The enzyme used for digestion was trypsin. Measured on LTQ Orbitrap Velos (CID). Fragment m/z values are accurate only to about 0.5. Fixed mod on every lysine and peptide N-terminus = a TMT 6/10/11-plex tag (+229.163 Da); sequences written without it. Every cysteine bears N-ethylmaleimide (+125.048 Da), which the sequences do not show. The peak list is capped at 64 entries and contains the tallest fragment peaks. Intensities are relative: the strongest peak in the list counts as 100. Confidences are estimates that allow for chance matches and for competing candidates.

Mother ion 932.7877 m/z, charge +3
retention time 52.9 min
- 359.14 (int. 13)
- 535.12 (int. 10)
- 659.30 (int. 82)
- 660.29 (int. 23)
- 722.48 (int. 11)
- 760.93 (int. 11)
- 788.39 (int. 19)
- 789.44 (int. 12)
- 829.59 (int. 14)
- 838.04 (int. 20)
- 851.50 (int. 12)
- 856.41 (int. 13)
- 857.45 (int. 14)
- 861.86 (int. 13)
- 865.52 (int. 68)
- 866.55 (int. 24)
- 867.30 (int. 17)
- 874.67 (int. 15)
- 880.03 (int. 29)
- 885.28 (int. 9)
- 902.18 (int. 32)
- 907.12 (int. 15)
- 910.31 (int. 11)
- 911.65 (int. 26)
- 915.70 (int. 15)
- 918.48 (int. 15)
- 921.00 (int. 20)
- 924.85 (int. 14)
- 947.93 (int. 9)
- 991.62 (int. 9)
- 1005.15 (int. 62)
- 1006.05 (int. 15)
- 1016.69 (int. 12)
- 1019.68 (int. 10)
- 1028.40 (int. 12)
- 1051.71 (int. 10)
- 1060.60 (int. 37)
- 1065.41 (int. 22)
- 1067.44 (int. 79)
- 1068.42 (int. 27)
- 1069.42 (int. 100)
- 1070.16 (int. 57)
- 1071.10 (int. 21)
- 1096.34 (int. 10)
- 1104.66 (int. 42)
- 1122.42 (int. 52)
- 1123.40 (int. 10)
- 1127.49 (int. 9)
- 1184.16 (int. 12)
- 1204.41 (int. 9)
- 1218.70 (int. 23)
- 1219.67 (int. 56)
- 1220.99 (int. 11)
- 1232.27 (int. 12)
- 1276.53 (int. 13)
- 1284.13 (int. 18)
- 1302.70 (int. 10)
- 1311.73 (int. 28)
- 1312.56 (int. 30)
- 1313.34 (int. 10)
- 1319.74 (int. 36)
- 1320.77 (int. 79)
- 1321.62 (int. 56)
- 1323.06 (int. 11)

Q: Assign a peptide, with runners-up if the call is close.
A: EANDENYGPGPSLRPPNVACWR
Reliability: very high

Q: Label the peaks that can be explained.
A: 1067.44: y8; 760.93: y12++; 838.04: y14++ +PG; 947.93: y16++ +YG; 1005.15: y17++ +N; 1069.42: y18++ +E; 1127.49: y19++ +D; 1184.16: y20++ +N; 1219.67: y21++ +A; 359.14: b1 +E; 659.30: b4 +AND; 788.39: b5 +E; 1065.41: b7 +NY; 1122.42: b8 +G; 1276.53: b10 +PG; 865.52: b14++; 1019.68: b17++ +PPN; 1104.66: b19++ +VA; 1218.70: b20++ +C; 1311.73: b21++ +W; 885.28: b6-NH3; 1302.70: b21-H2O++; 856.41: b14-H2O++ or y6-NH3; 1068.42: y8 isotope; 1123.40: b8 isotope

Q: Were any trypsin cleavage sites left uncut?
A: No.